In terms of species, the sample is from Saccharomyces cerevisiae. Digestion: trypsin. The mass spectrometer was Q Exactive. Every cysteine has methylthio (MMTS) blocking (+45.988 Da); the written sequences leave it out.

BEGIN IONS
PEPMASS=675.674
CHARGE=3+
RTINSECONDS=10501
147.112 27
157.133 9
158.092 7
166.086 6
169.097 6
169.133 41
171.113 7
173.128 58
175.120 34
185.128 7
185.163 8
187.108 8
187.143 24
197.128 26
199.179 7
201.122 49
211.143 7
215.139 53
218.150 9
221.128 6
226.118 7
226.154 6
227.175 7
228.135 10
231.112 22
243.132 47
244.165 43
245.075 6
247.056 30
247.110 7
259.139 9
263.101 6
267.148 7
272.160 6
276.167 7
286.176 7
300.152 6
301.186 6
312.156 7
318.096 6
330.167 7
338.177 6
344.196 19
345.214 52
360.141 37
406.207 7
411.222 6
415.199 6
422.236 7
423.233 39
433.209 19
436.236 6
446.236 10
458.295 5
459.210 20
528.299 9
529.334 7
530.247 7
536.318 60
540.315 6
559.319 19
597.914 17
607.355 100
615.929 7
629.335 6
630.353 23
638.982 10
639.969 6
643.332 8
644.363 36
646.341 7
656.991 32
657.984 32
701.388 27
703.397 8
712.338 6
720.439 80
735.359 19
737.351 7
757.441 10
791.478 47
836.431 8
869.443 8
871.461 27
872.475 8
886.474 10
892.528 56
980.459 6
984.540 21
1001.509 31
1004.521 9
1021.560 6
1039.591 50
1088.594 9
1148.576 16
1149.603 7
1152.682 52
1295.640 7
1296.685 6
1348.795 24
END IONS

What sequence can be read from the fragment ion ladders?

The uncharged mass of the precursor at m/z 675.674 (3+) is 2024.000 Da.

y series read C-terminus first; origin at water plus a proton (19.018):
y1 147.112: +128.094 = K
y2 244.165: +97.053 = P
y3 345.214: +101.049 = T
y4 458.295: +113.081 = L/I
y5 529.334: +71.039 = A
y6 644.363: +115.029 = D
y7 757.441: +113.078 = L/I
y8 886.474: +129.033 = E
y9 1001.509: +115.035 = D
y10 1148.576: +147.067 = F
y11 1295.640: +147.064 = F
MH+ - last y ion: 729.37 = a gap of unknown composition

With a proton (1.007) as the starting point, the b ladder from the N-terminus reads:
b2 201.122: +200.115 = perhaps L/I + S, or T + V (order unknown)
b3 272.160: +71.038 = A

The complement of y 1295.640 lies 458.21 from b 272.160: a gap of unknown composition

Sequence with mass gaps: <200.115>A<458.21>FFDELDALTPK. Read L as L or I.

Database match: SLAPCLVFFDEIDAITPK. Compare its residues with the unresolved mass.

The gap of 200.115 is SL, calculated 200.116.
The gap of 458.21 is PC(mmts)LV, calculated 458.202.
Total: 2024.000 Da calculated, 2024.000 Da from the precursor.

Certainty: near certain
Fragment matches: 147.112 = y1 | 244.165 = y2 | 345.214 = y3 | 458.295 = y4 | 529.334 = y5 | 644.363 = y6 | 757.441 = y7 | 886.474 = y8 | 1001.509 = y9 | 1148.576 = y10 | 1295.640 = y11 | 201.122 = b2 | 272.160 = b3 | 226.154 = y2-H2O | 712.338 = b7-H2O | 173.128 = a2